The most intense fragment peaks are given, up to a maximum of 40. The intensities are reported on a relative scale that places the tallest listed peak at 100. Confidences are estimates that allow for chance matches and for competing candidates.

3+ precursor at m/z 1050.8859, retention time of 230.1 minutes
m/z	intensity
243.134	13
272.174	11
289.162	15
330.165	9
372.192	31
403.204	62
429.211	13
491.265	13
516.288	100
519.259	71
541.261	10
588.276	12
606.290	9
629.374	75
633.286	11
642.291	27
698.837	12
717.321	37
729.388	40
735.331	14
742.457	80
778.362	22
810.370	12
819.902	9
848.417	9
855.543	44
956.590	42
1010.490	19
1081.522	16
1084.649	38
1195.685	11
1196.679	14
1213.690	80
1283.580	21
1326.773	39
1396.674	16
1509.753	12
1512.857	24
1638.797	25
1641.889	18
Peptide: M(+15.99)IEKYESLASDLLEWIEQTIIILNNR (99%)
Bond coverage: 17 of 25
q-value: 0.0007
Residues whose order the peaks leave open: M1-E6, S7-L8, S10-D11, N25-R26
Peak annotations: {"int. IE": 243.134, "y2": 289.162, "int. ESL": 330.165, "y3": 403.204, "int. LEW": 429.211, "y4": 516.288, "b9^2": 541.261, "y5": 629.374, "b11-18^2": 633.286, "b11^2": 642.291, "b12^2": 698.837, "y6": 742.457, "b6": 810.370, "b14^2": 819.902, "y7": 855.543, "y8": 956.590, "b8": 1010.490, "b9": 1081.522, "y9": 1084.649, "y10-18": 1195.685, "y10-18 isotope": 1196.679, "y10": 1213.690, "b11": 1283.580, "y11": 1326.773, "b12": 1396.674, "b13": 1509.753, "y12": 1512.857, "b14": 1638.797, "y13": 1641.889}

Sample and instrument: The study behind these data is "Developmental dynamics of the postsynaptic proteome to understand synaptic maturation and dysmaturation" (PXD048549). Species listed for the study: Callithrix jacchus and Mus musculus. Conditions of this sample: health: normal; time: adult; extract: postsynaptic density fraction. Digestion: trypsin. The mass spectrometer used was Q Exactive HF-X, with HCD as the fragmentation method.